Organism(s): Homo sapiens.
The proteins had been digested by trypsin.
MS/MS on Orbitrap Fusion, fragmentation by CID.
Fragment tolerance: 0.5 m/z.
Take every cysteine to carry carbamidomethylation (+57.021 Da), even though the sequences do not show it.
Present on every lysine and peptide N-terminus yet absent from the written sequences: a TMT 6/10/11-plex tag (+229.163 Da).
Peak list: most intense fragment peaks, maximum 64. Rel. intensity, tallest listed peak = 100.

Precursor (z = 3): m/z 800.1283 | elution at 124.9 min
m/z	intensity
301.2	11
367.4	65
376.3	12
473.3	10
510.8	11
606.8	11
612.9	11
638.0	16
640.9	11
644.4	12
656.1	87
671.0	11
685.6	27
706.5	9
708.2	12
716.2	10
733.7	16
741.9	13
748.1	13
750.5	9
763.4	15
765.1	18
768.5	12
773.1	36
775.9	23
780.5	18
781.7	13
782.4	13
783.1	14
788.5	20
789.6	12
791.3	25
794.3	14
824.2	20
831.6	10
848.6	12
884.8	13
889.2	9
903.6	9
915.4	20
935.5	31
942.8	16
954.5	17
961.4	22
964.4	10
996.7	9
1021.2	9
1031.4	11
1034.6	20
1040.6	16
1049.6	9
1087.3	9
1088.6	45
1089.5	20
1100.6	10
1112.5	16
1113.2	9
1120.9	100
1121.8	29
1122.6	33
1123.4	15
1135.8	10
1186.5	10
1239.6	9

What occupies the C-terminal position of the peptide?
Lysine, i.e. K.

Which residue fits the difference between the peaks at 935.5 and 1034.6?
Measured gap 99.1 versus residue mass 99.1: a match to valine (V).

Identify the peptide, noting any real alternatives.
AETLELSDLYVSDKK, almost certain

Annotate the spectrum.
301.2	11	b1
367.4	65	y2^2
376.3	12	y1
473.3	10	?
510.8	11	?
606.8	11	?
612.9	11	?
638.0	16	?
640.9	11	?
644.4	12	b4
656.1	87	y7^2
671.0	11	?
685.6	27	?
706.5	9	?
708.2	12	?
716.2	10	?
733.7	16	y2
741.9	13	?
748.1	13	?
750.5	9	?
763.4	15	?
765.1	18	?
768.5	12	?
773.1	36	b5
775.9	23	b12^2
780.5	18	?
781.7	13	?
782.4	13	?
783.1	14	?
788.5	20	?
789.6	12	?
791.3	25	?
794.3	14	precursor-H2O^3
824.2	20	?
831.6	10	?
848.6	12	y3
884.8	13	?
889.2	9	?
903.6	9	?
915.4	20	?
935.5	31	y4
942.8	16	?
954.5	17	?
961.4	22	?
964.4	10	?
996.7	9	?
1021.2	9	?
1031.4	11	?
1034.6	20	y5
1040.6	16	?
1049.6	9	y14^2
1087.3	9	?
1088.6	45	b8
1089.5	20	b8 isotope
1100.6	10	?
1112.5	16	?
1113.2	9	?
1120.9	100	?
1121.8	29	?
1122.6	33	?
1123.4	15	?
1135.8	10	?
1186.5	10	?
1239.6	9	?